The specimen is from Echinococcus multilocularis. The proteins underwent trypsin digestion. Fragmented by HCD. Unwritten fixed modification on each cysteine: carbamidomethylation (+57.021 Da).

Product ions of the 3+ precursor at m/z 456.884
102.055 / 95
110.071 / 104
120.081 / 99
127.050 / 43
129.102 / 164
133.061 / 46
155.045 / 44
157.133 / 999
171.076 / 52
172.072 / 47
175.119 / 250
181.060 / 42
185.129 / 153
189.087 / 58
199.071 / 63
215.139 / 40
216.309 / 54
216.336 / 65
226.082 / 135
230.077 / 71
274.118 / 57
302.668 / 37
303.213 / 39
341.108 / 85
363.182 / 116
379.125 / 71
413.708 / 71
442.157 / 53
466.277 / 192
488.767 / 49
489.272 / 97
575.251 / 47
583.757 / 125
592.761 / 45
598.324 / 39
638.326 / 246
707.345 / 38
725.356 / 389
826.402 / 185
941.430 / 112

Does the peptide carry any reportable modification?
No modifications to list.

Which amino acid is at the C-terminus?
R, arginine.

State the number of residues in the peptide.
The peptide is 12 residues long.

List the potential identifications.
AIENDTSGDYKR
Reliability: confident, 99%
Also possible: none

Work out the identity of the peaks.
{"102.055": "imm(E)", "157.133": "a2", "171.076": "int(TS-H2O)", "175.119": "y1", "185.129": "b2", "189.087": "int(TS)", "230.077": "int(ND)", "303.213": "y2", "363.182": "y6 2+", "413.708": "y7 2+", "466.277": "y3", "583.757": "y10-H2O 2+", "592.761": "y10 2+", "638.326": "y5", "707.345": "y6-H2O", "725.356": "y6", "826.402": "y7", "941.430": "y8"}

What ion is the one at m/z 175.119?
The peak at m/z 175.119 comes from y1, that is, the last residue (R), charge 1+.

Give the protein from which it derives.
Annexin (EmuJ_000330300, A0A068XXM5), residues 456 to 467.